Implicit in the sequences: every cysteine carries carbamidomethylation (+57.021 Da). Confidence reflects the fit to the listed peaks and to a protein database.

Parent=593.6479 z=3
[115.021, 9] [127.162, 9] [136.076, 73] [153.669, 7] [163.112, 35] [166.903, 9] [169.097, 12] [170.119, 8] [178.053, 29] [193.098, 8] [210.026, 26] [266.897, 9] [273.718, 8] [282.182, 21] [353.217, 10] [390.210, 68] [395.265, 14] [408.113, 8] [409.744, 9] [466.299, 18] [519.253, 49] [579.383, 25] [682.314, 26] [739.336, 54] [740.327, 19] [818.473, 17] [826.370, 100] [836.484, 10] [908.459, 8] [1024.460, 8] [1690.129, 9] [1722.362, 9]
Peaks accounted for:
826.370 y8
136.076 immonium Y
390.210 y4
739.336 y7
519.253 y5
682.314 y6
579.383 b6
282.182 b3
466.299 b5
395.265 int. PLAL
169.097 b2
353.217 b4
836.484 b9-H2O
Proposed peptide: APLALLSSTVSGYEGTGR (prob. 0.99)
Elemental formula: C77H127N21O27
Calculated mass: 1777.9210 Da
Precursor error: +0.5 ppm
Explained intensity: 66%
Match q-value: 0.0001

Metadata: The proteins were cleaved with trypsin. Fragmentation was carried out by HCD, with Q Exactive as the instrument.